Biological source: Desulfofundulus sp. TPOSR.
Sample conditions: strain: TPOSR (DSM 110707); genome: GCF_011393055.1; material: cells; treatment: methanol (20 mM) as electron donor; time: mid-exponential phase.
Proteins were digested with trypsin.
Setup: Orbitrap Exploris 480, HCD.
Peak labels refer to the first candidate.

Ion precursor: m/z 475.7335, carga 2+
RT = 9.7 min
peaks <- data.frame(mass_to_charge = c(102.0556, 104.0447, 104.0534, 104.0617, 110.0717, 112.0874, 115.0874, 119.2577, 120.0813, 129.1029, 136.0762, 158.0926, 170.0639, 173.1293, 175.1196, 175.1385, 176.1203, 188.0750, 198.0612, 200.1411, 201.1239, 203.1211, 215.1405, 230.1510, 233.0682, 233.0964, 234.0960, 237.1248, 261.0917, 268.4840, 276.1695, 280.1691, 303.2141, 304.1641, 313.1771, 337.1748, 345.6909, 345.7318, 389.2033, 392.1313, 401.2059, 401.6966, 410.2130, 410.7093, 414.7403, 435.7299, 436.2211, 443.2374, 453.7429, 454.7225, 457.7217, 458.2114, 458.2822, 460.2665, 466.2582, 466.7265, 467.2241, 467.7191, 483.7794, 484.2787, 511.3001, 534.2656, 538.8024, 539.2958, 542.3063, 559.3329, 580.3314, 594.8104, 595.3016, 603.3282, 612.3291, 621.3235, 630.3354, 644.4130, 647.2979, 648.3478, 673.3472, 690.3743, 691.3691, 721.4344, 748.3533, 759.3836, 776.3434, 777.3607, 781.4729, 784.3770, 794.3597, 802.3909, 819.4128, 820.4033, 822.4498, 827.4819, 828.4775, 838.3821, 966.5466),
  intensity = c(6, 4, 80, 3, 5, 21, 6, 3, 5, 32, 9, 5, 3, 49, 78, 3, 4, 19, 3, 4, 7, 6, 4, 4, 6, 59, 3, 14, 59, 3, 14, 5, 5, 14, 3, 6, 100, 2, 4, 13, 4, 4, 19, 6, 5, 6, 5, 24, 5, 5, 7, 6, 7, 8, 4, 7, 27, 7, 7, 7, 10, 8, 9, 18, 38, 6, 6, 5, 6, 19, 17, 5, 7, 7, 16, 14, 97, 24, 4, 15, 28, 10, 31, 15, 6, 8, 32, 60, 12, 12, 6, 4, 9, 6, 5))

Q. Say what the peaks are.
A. 102.0556 [imm. E], 104.0534 [imm. M], 112.0874 [imm. R-NH3], 158.0926 [y1-NH3+], 175.1196 [y1+], 233.0964 [a2+], 261.0917 [b2+], 280.1691 [y4++], 304.1641 [y2+], 337.1748 [y5-NH3++], 345.6909 [y5++], 392.1313 [b3+], 401.2059 [y6-H2O++], 401.6966 [y6-NH3++], 410.2130 [y6++], 443.2374 [y3-NH3+], 460.2665 [y3+], 466.7265 [p-H2O++], 467.2241 [p-NH3++], 542.3063 [y4-NH3+], 559.3329 [y4+], 647.2979 [b5+], 673.3472 [y5-NH3+], 690.3743 [y5+], 748.3533 [a6+], 776.3434 [b6+], 802.3909 [y6-NH3+], 819.4128 [y6+]

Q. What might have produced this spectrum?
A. MEMVRER
P(correct): 0.99
Alternatives: nothing close

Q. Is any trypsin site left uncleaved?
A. Yes; the enzyme missed 1, after R5.

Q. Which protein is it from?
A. Methylenetetrahydrofolate reductase (GFC01_12515, A0A6N7ISN0, Desulfofundulus thermobenzoicus), residues 203 to 209; it is shared, with other genes numbering 1.

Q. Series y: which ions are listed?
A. y1, y2, y3, y4, y5 and y6.

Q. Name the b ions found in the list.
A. b2, b3, b5 and b6.